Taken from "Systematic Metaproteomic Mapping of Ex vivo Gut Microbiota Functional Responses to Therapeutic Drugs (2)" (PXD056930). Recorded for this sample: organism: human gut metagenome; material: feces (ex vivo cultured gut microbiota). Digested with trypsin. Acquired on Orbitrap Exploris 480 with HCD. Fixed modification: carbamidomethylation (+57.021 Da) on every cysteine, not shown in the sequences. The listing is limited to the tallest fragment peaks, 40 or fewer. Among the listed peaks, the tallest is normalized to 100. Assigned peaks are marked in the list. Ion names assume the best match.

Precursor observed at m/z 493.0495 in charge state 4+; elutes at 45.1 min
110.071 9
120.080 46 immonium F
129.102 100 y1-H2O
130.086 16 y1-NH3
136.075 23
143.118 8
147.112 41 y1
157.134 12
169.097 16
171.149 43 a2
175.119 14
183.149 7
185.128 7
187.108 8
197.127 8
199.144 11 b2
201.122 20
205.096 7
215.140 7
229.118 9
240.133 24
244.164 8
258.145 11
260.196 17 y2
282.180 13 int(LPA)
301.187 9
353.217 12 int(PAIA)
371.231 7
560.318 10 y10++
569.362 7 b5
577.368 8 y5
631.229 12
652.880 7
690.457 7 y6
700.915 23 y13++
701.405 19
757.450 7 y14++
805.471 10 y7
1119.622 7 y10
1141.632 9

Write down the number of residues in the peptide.
18 residues in total.

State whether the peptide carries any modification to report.
Negative.

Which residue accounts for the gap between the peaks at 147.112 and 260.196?
Peak-to-peak difference 113.084; matches leucine or isoleucine (L/I), residue mass 113.084.

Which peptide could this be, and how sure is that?
* VVEKLPAIADKDIGFILK - 0.99

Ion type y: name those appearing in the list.
y1, y2, y5, y6, y7, y10, y13 and y14.

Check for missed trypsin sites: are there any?
2 found, after K4 and K11.

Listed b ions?
b2 and b5.

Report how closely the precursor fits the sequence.
Expected m/z 493.0488; deviation +1.5 ppm.